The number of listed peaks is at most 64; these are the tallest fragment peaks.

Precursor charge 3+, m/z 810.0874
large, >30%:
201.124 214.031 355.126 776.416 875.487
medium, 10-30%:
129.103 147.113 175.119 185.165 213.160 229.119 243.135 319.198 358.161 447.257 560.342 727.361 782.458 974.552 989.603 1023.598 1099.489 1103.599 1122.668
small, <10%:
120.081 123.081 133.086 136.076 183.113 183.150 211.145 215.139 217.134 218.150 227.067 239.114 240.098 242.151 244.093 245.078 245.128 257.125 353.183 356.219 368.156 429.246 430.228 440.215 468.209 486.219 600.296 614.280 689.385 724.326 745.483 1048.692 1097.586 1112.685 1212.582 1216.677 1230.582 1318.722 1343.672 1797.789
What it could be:
- DLEQQLQDELLEVVSELQTAK: 99%
PTMs: none
Formula: C104H174N26O40
Calculated mass: 2427.2381 Da
Share of listed intensity explained: 52%
From protein: Rho GTPase-activating protein 4 (ARHGAP4, P98171)
Protein positions: 148-168
Taxon: Homo sapiens
Order not fixed by the main ion series: D1-L2, Q7-E9
Interpreted peaks:
  129.103 y1-H2O
  147.113 y1
  201.124 a2
  215.139 int LE-CO
  218.150 y2
  227.067 int DE-H2O
  229.119 b2
  242.151 int QL
  243.135 int LE
  244.093 int QD
  245.078 int DE
  257.125 int QQ
  319.198 y3
  356.219 int ELL
  358.161 b3
  429.246 y4-H2O
  430.228 y4-NH3
  447.257 y4
  468.209 b4-H2O
  486.219 b4
  560.342 y5
  614.280 b5
  689.385 y6
  727.361 b6
  776.416 y7
  875.487 y8
  974.552 y9
  1099.489 b9
  1103.599 y10
  1212.582 b10
  1216.677 y11
Likely co-fragmented peptide: VILEPLIGDM(ox)PLVGALSIFFLR (3+), giving y1 175.119, b2 213.160, y6 782.458, y9 1023.598, b10 1097.586, y10 1122.668

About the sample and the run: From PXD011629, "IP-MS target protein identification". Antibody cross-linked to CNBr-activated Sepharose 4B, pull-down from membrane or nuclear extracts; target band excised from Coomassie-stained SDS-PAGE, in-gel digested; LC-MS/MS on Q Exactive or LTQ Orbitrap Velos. Sample details: material: SDS-PAGE gel band of immunoprecipitate; treatment: immunoprecipitation with monoclonal antibody; extract: antibody pull-down, in-gel digest. Proteolytic enzyme: trypsin. Peptide fragmentation: HCD.